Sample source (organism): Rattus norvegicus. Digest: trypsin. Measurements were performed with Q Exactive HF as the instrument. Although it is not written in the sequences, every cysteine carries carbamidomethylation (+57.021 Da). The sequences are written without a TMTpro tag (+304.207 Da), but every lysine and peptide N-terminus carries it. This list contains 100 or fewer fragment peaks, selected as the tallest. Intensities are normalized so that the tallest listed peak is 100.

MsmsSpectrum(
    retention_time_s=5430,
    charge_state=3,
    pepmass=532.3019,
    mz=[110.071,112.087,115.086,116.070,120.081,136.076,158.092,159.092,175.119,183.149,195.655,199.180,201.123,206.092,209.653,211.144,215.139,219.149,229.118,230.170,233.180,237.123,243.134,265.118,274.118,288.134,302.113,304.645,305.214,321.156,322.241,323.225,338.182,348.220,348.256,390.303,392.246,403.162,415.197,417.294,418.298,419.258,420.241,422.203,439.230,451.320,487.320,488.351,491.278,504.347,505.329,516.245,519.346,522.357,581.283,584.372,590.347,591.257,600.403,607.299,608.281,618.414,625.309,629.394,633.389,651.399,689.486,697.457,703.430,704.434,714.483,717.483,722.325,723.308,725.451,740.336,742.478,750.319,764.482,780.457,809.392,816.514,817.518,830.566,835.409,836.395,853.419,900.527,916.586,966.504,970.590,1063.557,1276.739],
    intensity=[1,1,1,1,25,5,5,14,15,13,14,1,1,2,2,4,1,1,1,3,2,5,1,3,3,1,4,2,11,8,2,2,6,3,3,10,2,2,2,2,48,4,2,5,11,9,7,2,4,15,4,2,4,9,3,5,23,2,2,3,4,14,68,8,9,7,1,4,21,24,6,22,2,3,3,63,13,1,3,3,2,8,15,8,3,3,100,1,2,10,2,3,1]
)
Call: INPLLDWTYR (confidence 0.99)
Modified residues: only the fixed ones
Elemental formula: C69[13C]7H116N16[15N]2O19
Calculated mass: 1593.8840 Da
Precursor error: -0.1 ppm
Matched intensity: 62%
Backbone bonds with an ion: 9 of 9
Order not shown by the fragments: none
Peak assignments: imm. R-NH3 at 112.087 | imm. Y at 136.076 | y1-NH3 at 158.092 | imm. W at 159.092 | y1 at 175.119 | PL-CO internal at 183.149 | LD-CO internal at 201.123 | PL internal at 211.144 | LD internal at 229.118 | TY-CO internal at 237.123 | TY internal at 265.118 | DW-CO internal at 274.118 | WT internal at 288.134 | DW internal at 302.113 | y4-NH3^2+ at 304.645 | intact tag at 305.214 | y2-NH3 at 321.156 | y2 at 338.182 | a1 at 390.303 | DWT internal at 403.162 | LDW internal at 415.197 | b1 at 418.298 | y3-NH3 at 422.203 | y3 at 439.230 | a2 at 504.347 | LDWT internal at 516.245 | y4-H2O at 607.299 | y4-NH3 at 608.281 | y4 at 625.309 | b3 at 629.394 | a4 at 714.483 | y5-H2O at 722.325 | y5-NH3 at 723.308 | b4-NH3 at 725.451 | y5 at 740.336 | b4 at 742.478 | y6-H2O at 835.409 | y6-NH3 at 836.395 | y6 at 853.419 | y7 at 966.504 | b6 at 970.590 | y8 at 1063.557